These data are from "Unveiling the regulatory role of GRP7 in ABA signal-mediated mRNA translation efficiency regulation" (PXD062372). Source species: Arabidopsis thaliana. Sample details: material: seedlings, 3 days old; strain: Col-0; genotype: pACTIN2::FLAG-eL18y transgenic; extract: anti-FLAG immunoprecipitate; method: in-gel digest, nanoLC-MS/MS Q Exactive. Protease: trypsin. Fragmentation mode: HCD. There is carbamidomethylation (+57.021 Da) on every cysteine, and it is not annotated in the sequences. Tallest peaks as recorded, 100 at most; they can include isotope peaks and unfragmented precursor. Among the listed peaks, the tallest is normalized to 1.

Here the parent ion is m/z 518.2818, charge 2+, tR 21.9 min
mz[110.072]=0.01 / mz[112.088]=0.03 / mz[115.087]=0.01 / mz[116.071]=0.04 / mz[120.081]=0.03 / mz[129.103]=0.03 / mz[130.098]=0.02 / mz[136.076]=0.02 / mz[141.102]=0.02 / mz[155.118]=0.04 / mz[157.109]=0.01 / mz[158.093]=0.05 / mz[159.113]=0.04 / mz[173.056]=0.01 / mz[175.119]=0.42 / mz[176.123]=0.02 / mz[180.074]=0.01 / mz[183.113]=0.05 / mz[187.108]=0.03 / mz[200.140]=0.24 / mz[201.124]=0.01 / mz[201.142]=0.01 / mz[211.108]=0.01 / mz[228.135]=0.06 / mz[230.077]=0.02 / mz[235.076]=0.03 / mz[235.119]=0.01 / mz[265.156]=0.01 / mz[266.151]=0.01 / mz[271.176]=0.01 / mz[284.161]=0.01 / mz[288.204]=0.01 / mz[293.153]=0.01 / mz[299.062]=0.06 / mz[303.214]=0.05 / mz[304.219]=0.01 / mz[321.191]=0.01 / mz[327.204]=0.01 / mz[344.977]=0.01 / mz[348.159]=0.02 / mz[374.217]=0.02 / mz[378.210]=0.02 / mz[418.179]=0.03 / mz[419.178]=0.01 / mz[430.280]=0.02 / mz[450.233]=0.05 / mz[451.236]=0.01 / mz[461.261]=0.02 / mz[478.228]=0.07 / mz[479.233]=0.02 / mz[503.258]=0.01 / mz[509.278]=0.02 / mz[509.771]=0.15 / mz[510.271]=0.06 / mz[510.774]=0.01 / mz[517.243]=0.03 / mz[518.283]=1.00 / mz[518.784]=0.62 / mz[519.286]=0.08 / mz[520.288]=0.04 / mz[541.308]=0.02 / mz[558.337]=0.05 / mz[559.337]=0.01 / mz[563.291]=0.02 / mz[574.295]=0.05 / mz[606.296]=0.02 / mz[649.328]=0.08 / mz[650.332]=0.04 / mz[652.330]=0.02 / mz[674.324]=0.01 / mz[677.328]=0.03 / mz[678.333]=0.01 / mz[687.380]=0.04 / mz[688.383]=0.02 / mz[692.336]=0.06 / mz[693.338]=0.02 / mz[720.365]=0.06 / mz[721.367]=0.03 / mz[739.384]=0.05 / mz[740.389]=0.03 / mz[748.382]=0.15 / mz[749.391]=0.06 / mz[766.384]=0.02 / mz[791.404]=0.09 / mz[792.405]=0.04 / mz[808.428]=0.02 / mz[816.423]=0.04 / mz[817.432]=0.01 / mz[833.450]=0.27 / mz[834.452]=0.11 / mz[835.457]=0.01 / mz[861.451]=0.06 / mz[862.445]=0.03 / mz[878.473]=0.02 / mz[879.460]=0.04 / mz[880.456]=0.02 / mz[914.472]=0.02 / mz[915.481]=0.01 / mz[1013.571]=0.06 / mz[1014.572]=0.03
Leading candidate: NIVEQAAIR and a sodium ion in place of a proton (+21.982 Da), position not fixed by the fragments
Posterior probability: 90%
Close rivals: none
Neutral mass: 1034.549 Da
Peak labels: 518.283 precursor²⁺ | 518.784 precursor²⁺ M+1 | 175.119 y1 | 833.450 a8 | 200.140 a2 | 509.771 precursor-NH3²⁺ | 834.452 a8 M+1 | 791.404 y7-NH3 | 649.328 a6 | 519.286 precursor²⁺ M+2 | 478.228 b4 | 228.135 b2 | 510.271 precursor-NH3²⁺ M+1 | 692.336 y6-NH3 | 861.451 b8 | 450.233 a4 | 558.337 y5 | 158.093 y1-NH3 | 792.405 y7-NH3 M+1 | 650.332 a6 M+1 | 677.328 b6 | 112.088 imm(R-NH3) | 176.123 y1 M+1 | 808.428 y7 | 509.278 precursor-H2O²⁺ | 479.233 b4 M+1 | 693.338 y6-NH3 M+1 | 430.280 y4 | 541.308 y5-NH3 | 461.261 y8²⁺ | 559.337 y5 M+1 | 271.176 y2-NH3 | 157.109 y1-H2O | 678.333 b6 M+1 | 451.236 a4 M+1 | 510.774 precursor-NH3²⁺ M+2 | 201.142 a2 M+1 | 327.204 b3 | 211.108 b2-NH3 | 288.204 y2 | 835.457 a8 M+2